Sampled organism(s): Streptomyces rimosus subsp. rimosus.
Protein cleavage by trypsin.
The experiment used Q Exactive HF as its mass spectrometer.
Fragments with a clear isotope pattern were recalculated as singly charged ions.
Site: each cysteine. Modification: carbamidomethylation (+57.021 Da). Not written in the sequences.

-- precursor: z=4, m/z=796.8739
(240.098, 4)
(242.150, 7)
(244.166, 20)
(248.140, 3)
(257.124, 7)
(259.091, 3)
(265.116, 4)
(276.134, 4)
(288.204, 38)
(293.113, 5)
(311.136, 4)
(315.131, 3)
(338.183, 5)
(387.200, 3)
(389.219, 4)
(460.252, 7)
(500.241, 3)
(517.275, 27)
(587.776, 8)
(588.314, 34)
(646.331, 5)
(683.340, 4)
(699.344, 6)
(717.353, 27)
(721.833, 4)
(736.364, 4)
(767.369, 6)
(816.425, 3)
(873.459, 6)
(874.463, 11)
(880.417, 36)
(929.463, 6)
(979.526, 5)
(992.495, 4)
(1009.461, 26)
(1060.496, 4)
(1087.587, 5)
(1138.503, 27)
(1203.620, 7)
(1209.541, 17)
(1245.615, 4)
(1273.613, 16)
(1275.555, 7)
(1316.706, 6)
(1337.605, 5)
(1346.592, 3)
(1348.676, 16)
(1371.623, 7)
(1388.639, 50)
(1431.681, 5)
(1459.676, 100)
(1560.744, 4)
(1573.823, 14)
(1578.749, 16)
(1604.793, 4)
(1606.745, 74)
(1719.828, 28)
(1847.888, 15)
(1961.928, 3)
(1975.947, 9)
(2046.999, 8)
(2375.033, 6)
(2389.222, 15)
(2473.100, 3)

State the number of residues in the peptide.
Residue count: 29.

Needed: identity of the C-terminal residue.
That is arginine (R).

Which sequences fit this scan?
- LAGGNHLHEMNVDAFLQQAEEYEAGGDLR (0.99)

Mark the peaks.
1459.676 = b14, 1606.745 = b15, 1388.639 = b13, 288.204 = y2, 880.417 = y8, 588.314 = y6, 1719.828 = b16, 1138.503 = y10, 717.353 = y7, 517.275 = y5, 1009.461 = y9, 1209.541 = y11, 1578.749 = y14, 1273.613 = b12, 1847.888 = b17, 1975.947 = b18, 587.776 = b11(2+), 2046.999 = b19, 242.150 = b3, 1371.623 = b13-NH3, 257.124 = int. QQ, 460.252 = y4, 929.463 = b9, 699.344 = y7-H2O, 1337.605 = y12, 1431.681 = a14, 293.113 = int. EY, 646.331 = b7-NH3, 1060.496 = b10, 1245.615 = a12, 721.833 = b14-NH3(2+), 389.219 = int. FLQ, 1560.744 = y14-H2O, 259.091 = int. EE, 315.131 = int. EAGG

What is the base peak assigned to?
The peak at m/z 1459.676 comes from b14, that is, the first 14 residues (LAGGNHLHEMNVDA), charge 1+.

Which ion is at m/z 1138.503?
The identity of the m/z 1138.503 peak is y10: the last 10 residues (EEYEAGGDLR), charge 1+.

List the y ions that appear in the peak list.
y2, y4, y5, y6, y7, y8, y9, y10, y11, y12 and y14.